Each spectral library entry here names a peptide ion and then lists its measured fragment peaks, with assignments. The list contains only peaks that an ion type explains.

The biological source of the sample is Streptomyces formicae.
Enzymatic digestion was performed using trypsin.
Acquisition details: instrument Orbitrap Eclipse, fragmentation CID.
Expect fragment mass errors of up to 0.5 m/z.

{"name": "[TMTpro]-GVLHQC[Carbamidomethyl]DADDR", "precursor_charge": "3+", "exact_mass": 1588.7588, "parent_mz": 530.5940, "peak_list": [[175.06, 152, "y1+"], [290.15, 887, "y2+"], [356.17, 120, "b4++"], [420.23, 220, "b5++"], [431.16, 97, "y7-H2O++"], [461.27, 86, "b2+"], [476.24, 91, "y4+"], [508.75, 101, "y8++"], [524.90, 276, "parent-H2O+++"], [557.83, 114, "b7++"], [574.36, 258, "b3+"], [575.32, 106, "b3+ isotope"], [650.79, 999, "b9++"], [708.37, 93, "b10++"], [711.42, 173, "b4+"], [712.46, 92, "b4+ isotope"], [751.26, 188, "y6+"], [752.29, 115, "y6+ isotope"], [879.31, 101, "y7+"]]}
Estimated confidence: 0.99

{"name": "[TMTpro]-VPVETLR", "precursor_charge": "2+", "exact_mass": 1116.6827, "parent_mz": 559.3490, "peak_list": [[376.31, 354, "a1+"], [389.20, 250, "y3+"], [404.20, 845, "b1+"], [550.19, 442, "parent-H2O++"], [600.41, 151, "b3+"], [714.40, 999, "y6+"], [729.43, 441, "b4+"], [830.41, 209, "b5+"], [943.59, 220, "b6+"]]}
Estimated confidence: 0.95

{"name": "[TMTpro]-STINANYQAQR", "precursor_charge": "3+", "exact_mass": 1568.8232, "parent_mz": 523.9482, "peak_list": [[175.07, 221, "y1+"], [303.21, 278, "y2+"], [333.16, 183, "y5++"], [374.24, 685, "y3+"], [375.29, 199, "y3+ isotope"], [396.22, 677, "b5++"], [425.76, 226, "y7++"], [453.20, 270, "b6++"], [482.82, 981, "y8++"], [493.30, 362, "b2+"], [502.31, 650, "y4+"], [518.26, 258, "parent-H2O+++"], [534.79, 747, "b7++"], [606.39, 999, "b3+"], [634.39, 358, "b9++"], [665.34, 480, "y5+"], [720.42, 430, "b4+"], [779.38, 435, "y6+"]]}
Estimated confidence: 0.99

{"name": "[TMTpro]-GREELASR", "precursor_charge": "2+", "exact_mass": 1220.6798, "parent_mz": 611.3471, "peak_list": [[362.25, 82, "b1+"], [446.25, 292, "y4+"], [518.36, 63, "b2+"], [575.31, 153, "y5+"], [602.33, 999, "parent-H2O++"], [647.38, 96, "b3+"], [686.40, 51, "y6-H2O+"], [704.32, 68, "y6+"], [776.44, 298, "b4+"], [1047.58, 240, "b7+"]]}
Estimated confidence: 0.99

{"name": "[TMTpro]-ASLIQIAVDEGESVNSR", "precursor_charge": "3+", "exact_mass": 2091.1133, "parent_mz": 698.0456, "peak_list": [[376.18, 404, "y3+"], [475.28, 245, "y4+"], [501.34, 999, "b7++"], [550.86, 800, "b8++"], [562.23, 671, "y5+"], [563.31, 189, "y5+ isotope"], [576.36, 147, "b3+"], [672.86, 153, "b10++"], [689.44, 333, "b4+"], [691.33, 171, "y6+"], [748.41, 378, "y7+"], [749.37, 201, "y7+ isotope"], [766.40, 390, "b12++"], [809.93, 229, "b13++"], [817.54, 237, "b5+"], [818.54, 145, "b5+ isotope"], [849.96, 284, "b14-H2O++ or y16-H2O++"], [877.36, 264, "y8+"], [930.61, 187, "b6+"], [992.41, 338, "y9+"], [993.41, 271, "y9+ isotope"], [1001.65, 134, "b7+"], [1100.70, 169, "b8+"]]}
Estimated confidence: 0.99

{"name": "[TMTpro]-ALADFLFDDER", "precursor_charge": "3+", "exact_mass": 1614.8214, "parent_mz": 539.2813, "peak_list": [[304.14, 169, "y2+"], [341.21, 51, "y5++"], [397.72, 135, "y6++"], [411.76, 344, "b5++"], [419.22, 68, "y3+"], [468.30, 999, "b6++"], [471.25, 63, "y7++"], [489.34, 31, "b2+"], [534.23, 79, "y4+"], [560.39, 37, "b3+"], [663.27, 37, "y5-H2O+"], [675.43, 212, "b4+"], [676.43, 37, "b4+ isotope"], [681.31, 974, "y5+"], [682.33, 253, "y5+ isotope"], [794.41, 131, "y6+"], [795.38, 37, "y6+ isotope"], [822.47, 459, "b5+"], [823.46, 119, "b5+ isotope"], [917.52, 20, "b6-H2O+"], [935.60, 88, "b6+"], [936.49, 21, "b6+ isotope"]]}
Estimated confidence: 0.99